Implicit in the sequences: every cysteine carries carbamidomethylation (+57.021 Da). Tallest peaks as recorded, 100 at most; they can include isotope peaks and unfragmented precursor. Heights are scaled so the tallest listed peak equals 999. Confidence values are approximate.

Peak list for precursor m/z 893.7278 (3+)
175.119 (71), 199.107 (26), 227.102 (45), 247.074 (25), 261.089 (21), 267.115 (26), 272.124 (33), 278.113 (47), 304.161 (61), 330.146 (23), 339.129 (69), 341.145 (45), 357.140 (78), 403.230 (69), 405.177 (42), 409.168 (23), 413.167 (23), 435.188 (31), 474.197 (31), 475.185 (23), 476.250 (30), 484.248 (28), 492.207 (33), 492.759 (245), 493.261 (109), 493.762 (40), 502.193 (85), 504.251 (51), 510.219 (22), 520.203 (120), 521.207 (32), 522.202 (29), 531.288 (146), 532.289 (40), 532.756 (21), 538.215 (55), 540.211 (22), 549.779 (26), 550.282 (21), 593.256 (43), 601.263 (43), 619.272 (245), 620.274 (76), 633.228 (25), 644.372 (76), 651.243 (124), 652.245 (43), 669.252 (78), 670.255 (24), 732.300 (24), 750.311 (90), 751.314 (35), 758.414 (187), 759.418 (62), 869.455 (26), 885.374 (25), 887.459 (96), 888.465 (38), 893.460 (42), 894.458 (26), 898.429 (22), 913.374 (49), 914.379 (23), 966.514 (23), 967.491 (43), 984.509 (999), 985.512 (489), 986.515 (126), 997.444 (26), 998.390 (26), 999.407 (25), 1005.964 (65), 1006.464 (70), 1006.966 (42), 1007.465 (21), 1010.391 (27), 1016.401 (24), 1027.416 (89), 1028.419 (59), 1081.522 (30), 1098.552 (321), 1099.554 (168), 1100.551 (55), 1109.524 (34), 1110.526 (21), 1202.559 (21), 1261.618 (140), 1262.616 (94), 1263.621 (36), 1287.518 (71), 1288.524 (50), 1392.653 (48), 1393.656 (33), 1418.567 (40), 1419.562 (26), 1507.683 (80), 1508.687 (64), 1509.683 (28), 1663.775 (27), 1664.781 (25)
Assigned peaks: y1+ 175.119 | internal PE-CO 199.107 | internal PE 227.102 | internal DM 247.074 | internal GVD 272.124 | internal YN 278.113 | y2+ 304.161 | internal NPE 341.145 | b4-H2O+ 357.140 | y3+ 403.230 | internal PSYG 405.177 | internal SGTY 409.168 | internal YGVD 435.188 | y8-NH3++ 484.248 | y8++ 492.759 | y8++ isotope 493.261 | y8++ 2nd isotope 493.762 | a5+ 510.219 | b5-H2O+ 520.203 | b5-H2O+ isotope 521.207 | y4+ 531.288 | y4+ isotope 532.289 | b5+ 538.215 | y9++ 549.779 | y9++ isotope 550.282 | internal PSYGVD 619.272 | internal PSYGVD isotope 620.274 | y5+ 644.372 | b6-H2O+ 651.243 | b6-H2O+ isotope 652.245 | b6+ 669.252 | b6+ isotope 670.255 | y6+ 758.414 | y6+ isotope 759.418 | y7+ 887.459 | y7+ isotope 888.465 | y8-NH3+ 967.491 | y8+ 984.509 | y8+ isotope 985.512 | y8+ 2nd isotope 986.515 | y17-NH3++ 997.444 | b9-H2O+ 998.390 | y17++ 1005.964 | y17++ isotope 1006.464 | y17++ 2nd isotope 1006.966 | y17++ 3rd isotope 1007.465 | b9+ 1016.401 | y9-NH3+ 1081.522 | y9+ 1098.552 | y9+ isotope 1099.554 | y9+ 2nd isotope 1100.551 | y10+ 1261.618 | y10+ isotope 1262.616 | y10+ 2nd isotope 1263.621 | b12+ 1287.518 | b12+ isotope 1288.524 | y11+ 1392.653 | y11+ isotope 1393.656 | b13+ 1418.567 | b13+ isotope 1419.562 | y12+ 1507.683 | y12+ isotope 1508.687 | y12+ 2nd isotope 1509.683 | y14+ 1663.775 | y14+ isotope 1664.781
Best hit: ESGTYMPSYGVDMYNPENIQVER
Assignment confidence: almost certain
PTMs: none
Elemental formula: C115H171N29O41S2
Calculated mass: 2678.1629 Da
Error: -0.5 ppm
Explained intensity: 82%
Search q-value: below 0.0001
Protein's organism: Aquifex aeolicus

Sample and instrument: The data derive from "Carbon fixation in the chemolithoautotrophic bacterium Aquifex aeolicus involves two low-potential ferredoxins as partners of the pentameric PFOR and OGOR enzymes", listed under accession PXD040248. Organism of origin: Aquifex aeolicus. Recorded for this sample: strain: VF5; material: cells; medium: SME mineral medium with thiosulfate under H2/CO2; time: late exponential phase; extract: total protein extract (5% SDS), S-Trap digestion. Enzymatic digestion was performed using trypsin. Which instrument and fragmentation? Q Exactive and HCD.